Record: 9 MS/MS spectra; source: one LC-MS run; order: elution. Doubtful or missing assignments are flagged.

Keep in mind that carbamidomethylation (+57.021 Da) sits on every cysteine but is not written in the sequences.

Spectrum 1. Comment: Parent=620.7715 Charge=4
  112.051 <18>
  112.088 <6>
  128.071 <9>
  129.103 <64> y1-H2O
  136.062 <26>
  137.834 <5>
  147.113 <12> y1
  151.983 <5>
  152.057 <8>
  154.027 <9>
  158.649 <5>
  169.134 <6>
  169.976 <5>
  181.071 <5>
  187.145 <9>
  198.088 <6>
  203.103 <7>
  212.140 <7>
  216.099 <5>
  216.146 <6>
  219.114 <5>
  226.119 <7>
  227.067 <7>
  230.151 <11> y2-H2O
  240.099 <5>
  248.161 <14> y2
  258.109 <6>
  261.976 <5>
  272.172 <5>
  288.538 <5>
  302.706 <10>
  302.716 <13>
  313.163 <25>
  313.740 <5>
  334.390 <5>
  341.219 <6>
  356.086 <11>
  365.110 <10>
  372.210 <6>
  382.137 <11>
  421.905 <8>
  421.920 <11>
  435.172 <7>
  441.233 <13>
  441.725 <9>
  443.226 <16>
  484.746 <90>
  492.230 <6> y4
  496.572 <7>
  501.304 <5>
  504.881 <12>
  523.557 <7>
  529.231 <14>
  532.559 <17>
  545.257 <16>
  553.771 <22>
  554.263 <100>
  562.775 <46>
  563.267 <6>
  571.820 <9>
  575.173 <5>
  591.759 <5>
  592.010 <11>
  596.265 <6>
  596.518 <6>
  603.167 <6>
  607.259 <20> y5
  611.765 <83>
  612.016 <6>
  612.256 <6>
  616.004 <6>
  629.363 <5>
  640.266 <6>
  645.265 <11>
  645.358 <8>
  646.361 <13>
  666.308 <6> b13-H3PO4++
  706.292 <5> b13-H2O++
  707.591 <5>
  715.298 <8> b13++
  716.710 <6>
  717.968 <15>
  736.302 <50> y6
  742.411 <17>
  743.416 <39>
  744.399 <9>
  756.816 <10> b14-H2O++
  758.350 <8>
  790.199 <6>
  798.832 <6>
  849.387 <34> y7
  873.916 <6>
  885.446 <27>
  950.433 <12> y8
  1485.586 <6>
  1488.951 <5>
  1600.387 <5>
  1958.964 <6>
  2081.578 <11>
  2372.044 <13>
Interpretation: KSDGVKES[+79.9663]SESTNTTIEDEDTK
Confidence: outside chance
Other candidates: KSDGVKESS[+79.9663]ESTNTTIEDEDTK - outside chance; KSDGVKESSES[+79.9663]TNTTIEDEDTK - outside chance; KSDGVKESSEST[+79.9663]NTTIEDEDTK - outside chance

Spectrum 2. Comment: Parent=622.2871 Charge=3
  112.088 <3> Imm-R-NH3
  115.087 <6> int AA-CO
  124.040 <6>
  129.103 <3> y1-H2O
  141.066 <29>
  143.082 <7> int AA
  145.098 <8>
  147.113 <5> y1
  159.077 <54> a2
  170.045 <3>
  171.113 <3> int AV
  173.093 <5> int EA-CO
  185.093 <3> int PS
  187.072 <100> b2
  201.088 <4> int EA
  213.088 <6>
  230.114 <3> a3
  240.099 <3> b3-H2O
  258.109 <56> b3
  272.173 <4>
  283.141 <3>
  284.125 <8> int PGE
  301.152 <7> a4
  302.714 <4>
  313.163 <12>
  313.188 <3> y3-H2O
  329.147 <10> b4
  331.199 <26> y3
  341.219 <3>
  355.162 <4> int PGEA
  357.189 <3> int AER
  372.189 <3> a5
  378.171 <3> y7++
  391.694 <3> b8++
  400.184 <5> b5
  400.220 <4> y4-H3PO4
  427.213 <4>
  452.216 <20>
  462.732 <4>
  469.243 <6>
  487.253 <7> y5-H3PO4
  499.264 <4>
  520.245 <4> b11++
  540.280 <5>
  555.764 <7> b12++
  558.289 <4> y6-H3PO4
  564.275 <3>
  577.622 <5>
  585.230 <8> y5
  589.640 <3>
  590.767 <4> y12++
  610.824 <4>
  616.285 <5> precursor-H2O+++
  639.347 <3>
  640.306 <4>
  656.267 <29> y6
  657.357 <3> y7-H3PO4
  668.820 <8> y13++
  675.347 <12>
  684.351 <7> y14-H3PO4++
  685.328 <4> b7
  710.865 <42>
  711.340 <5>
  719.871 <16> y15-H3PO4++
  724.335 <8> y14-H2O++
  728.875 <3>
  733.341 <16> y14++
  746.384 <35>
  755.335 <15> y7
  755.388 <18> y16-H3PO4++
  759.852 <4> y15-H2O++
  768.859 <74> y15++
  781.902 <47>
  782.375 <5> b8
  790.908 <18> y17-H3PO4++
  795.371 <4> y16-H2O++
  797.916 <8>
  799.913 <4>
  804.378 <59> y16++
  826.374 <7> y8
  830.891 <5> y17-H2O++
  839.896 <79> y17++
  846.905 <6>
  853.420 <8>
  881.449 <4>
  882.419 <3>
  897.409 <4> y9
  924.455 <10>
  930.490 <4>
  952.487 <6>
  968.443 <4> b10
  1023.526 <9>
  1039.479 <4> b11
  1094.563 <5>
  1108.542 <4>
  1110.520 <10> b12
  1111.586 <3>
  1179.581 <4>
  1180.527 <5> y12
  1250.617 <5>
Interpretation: GEAAAERPGEAAVASS[+79.9663]PSK
Confidence: probable

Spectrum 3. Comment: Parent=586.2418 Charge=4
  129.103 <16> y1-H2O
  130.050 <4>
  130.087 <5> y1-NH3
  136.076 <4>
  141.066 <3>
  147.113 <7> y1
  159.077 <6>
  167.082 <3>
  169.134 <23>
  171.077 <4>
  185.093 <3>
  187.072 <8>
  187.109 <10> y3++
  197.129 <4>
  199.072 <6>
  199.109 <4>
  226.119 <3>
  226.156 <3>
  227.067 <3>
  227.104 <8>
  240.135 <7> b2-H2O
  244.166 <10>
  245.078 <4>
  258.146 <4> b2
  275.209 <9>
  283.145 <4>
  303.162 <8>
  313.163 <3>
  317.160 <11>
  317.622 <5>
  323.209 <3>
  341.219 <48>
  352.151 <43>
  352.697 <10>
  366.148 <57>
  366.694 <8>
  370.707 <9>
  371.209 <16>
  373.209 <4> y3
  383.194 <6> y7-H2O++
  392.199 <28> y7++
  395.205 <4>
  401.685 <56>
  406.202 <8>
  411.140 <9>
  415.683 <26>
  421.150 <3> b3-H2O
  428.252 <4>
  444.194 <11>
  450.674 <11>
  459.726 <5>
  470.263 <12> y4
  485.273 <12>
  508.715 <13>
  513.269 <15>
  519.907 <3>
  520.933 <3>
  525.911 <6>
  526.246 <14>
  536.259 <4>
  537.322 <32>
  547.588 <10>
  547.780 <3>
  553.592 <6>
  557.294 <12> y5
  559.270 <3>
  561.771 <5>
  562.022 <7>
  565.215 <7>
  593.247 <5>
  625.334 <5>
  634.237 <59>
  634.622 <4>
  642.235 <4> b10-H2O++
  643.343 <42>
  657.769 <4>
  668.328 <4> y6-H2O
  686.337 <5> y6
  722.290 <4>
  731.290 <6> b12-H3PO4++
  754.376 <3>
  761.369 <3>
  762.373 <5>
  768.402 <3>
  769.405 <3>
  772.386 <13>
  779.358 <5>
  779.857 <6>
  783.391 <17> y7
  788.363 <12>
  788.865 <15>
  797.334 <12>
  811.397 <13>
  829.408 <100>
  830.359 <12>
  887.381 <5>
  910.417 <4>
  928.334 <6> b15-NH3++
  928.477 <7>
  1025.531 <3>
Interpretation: EKT[+79.9663]PS[+79.9663]PKEEDEEPESPPEK
Confidence: probable

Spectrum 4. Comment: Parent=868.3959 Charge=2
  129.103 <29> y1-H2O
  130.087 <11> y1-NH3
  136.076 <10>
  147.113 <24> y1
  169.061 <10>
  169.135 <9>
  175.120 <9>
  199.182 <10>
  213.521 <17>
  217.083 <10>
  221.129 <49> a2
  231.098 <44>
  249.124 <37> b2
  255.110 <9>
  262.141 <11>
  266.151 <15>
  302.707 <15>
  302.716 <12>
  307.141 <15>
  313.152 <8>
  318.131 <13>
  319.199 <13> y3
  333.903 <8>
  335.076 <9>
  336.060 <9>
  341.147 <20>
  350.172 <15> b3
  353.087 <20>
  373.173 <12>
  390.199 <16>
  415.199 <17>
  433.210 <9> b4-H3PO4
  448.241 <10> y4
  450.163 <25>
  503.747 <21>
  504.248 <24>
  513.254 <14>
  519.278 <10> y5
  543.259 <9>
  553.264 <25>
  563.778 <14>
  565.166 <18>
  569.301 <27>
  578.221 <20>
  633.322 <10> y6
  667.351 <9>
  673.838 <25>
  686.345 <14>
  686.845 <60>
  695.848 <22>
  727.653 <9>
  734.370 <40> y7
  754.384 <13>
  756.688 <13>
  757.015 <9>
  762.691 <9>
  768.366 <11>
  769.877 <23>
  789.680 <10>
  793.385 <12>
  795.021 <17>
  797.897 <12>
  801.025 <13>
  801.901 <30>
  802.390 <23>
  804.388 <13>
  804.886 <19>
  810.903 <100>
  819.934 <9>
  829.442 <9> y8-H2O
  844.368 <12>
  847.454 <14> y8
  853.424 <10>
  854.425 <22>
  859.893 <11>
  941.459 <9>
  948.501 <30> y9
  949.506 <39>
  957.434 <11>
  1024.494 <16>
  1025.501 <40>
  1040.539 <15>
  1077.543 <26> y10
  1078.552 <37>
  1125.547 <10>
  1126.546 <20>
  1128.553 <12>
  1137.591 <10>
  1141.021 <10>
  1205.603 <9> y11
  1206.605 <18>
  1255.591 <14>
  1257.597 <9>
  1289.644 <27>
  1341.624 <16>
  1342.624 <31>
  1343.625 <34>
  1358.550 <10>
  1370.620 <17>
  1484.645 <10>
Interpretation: TFTT[+79.9663]QETITNAETAK
Confidence: probable

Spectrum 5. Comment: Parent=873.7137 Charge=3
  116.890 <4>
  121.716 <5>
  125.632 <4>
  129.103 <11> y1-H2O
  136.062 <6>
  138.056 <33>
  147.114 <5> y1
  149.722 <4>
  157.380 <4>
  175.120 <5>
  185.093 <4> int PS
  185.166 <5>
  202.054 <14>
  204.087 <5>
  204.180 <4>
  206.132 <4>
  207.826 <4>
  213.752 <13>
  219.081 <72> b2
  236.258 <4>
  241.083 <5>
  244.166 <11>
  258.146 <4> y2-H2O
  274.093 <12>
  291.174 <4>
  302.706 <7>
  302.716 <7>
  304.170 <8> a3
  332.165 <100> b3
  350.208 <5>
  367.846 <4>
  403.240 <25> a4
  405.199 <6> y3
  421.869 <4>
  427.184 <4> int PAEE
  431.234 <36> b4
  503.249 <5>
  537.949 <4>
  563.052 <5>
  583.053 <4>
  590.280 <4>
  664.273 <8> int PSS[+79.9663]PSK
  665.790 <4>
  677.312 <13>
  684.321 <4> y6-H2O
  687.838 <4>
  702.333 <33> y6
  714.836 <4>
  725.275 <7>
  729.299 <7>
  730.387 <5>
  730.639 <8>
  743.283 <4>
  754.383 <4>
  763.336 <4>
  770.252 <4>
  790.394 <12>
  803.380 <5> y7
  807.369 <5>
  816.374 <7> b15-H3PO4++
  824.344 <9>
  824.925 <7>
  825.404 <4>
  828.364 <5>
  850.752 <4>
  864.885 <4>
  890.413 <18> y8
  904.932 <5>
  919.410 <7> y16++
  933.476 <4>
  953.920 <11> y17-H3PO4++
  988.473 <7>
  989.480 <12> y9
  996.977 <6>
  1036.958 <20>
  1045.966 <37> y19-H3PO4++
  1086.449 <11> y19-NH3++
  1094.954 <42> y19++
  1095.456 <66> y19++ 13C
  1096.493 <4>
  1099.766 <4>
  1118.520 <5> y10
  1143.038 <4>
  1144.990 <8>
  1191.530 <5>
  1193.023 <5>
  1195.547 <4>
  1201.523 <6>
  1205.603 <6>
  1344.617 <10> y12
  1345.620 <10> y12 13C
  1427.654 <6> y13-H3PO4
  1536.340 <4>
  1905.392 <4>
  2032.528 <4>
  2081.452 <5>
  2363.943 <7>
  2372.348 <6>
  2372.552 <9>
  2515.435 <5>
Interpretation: AM[+15.9949]IVPSS[+79.9663]PSKT[+79.9663]PEEVSTPAEEEK
Confidence: probable
Other candidates: AM[+15.9949]IVPSS[+79.9663]PS[+79.9663]KTPEEVSTPAEEEK - outside chance

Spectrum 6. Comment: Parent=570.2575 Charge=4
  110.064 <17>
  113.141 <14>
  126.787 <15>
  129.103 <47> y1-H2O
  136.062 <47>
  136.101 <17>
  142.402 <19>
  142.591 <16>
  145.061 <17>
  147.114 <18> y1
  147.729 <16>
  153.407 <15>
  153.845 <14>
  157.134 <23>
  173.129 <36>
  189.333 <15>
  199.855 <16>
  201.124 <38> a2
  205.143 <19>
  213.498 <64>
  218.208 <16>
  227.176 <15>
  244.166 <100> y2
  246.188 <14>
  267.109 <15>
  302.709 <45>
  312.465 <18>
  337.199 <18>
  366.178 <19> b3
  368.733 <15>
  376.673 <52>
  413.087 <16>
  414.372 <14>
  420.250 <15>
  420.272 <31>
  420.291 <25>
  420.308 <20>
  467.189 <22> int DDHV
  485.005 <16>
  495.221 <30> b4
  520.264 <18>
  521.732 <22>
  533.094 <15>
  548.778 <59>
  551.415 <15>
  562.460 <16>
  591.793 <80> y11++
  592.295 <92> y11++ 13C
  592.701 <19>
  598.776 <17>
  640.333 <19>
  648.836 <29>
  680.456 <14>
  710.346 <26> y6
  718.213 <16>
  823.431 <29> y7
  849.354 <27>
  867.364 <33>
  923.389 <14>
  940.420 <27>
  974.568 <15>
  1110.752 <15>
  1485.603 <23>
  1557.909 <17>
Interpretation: DLHESS[+79.9663]FSLSGSQIDDHVPK
Confidence: outside chance
Other candidates: DLHES[+79.9663]SFSLSGSQIDDHVPK - outside chance; DLHESSFS[+79.9663]LSGSQIDDHVPK - outside chance

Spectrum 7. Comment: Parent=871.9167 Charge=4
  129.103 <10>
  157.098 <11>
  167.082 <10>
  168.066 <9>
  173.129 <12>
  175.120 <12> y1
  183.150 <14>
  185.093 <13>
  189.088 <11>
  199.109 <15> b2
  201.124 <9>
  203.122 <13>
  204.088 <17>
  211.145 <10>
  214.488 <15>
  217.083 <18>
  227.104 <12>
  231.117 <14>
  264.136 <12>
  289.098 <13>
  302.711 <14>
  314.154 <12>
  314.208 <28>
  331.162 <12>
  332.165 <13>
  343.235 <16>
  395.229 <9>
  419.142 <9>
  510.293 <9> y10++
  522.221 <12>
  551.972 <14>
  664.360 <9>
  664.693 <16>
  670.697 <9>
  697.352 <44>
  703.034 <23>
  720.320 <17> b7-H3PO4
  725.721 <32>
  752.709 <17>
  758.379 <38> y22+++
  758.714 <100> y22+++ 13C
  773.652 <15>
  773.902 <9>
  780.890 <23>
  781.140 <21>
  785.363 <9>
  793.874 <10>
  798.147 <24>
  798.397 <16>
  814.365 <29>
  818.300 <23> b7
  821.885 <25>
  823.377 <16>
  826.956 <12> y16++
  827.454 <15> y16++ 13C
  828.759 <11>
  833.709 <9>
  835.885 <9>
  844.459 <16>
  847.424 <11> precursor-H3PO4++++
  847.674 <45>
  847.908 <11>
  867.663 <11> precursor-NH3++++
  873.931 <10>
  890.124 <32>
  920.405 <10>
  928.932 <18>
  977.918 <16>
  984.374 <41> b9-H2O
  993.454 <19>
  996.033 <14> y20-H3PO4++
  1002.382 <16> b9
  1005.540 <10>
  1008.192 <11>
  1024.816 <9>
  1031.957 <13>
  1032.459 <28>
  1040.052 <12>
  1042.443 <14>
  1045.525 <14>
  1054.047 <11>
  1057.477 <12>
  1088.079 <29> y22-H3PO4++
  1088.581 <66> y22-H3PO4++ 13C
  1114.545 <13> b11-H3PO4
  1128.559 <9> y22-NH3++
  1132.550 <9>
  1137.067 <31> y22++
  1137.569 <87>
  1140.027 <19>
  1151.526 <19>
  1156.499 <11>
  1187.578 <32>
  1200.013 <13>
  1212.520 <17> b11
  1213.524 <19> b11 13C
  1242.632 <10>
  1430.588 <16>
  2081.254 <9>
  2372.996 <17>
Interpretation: TPS[+79.9663]PPEEPSPLPSPTAS[+79.9663]PNHTLAPASPAPARPR
Confidence: favoured
Other candidates: TPS[+79.9663]PPEEPSPLPSPT[+79.9663]ASPNHTLAPASPAPARPR - outside chance

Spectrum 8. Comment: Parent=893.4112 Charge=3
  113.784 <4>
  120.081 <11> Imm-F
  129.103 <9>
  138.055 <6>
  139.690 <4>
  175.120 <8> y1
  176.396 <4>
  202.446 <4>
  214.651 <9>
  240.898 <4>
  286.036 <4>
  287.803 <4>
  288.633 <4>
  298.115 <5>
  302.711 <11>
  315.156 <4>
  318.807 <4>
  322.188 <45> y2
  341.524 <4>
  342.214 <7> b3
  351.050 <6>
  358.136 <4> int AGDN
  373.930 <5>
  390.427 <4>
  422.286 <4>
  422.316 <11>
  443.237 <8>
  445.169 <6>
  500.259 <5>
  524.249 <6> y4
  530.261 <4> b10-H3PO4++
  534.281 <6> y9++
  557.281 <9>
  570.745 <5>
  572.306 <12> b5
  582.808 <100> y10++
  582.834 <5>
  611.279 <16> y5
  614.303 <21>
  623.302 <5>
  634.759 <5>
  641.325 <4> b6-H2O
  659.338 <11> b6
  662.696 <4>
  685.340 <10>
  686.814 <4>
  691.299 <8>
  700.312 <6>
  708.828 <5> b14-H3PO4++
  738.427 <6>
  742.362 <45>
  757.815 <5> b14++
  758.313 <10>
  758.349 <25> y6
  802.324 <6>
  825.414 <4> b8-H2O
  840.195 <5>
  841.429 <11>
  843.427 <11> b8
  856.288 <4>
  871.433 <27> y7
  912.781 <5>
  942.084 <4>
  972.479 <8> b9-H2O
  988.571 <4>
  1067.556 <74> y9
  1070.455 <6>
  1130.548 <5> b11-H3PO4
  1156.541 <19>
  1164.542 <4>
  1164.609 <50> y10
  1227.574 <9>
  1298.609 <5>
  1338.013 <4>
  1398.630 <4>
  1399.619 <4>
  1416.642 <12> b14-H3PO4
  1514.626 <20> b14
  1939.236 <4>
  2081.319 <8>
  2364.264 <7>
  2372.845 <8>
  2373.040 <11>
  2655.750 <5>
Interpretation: KNVTESPSFS[+79.9663]AGDNPPVLFSSDFR
Confidence: uncertain
Other candidates: KNVTESPS[+79.9663]FSAGDNPPVLFSSDFR - outside chance; KNVTES[+79.9663]PSFSAGDNPPVLFSSDFR - outside chance

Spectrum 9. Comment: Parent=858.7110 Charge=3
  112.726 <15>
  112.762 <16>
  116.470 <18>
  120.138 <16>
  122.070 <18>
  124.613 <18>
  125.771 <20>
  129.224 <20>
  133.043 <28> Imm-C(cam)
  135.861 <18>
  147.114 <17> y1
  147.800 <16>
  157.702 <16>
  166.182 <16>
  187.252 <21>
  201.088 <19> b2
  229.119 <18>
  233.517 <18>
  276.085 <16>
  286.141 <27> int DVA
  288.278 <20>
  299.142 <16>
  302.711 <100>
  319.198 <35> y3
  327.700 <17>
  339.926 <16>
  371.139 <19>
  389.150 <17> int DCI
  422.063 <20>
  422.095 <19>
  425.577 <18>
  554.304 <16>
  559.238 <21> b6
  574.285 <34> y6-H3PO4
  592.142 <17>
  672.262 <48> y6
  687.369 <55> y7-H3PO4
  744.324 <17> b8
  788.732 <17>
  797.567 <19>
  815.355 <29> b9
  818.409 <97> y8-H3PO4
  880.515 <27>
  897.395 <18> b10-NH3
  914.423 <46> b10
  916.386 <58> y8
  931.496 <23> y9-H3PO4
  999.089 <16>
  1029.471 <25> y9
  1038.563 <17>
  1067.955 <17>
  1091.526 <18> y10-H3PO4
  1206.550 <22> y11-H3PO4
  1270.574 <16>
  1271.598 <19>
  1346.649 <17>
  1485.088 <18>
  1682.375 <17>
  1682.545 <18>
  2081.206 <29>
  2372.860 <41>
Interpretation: AEGSDVANAVLDGADCIMLS[+79.9663]GETAK
Confidence: secure

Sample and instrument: Source species: Homo sapiens. The sample: material: brain tissue, perirhinal cortex; clinical group: Alzheimer's disease (Braak stage III-IV); extract: Fe(III)-IMAC phosphopeptide enrichment. Digested with trypsin. MS instrument: Q Exactive HF | fragmentation: HCD.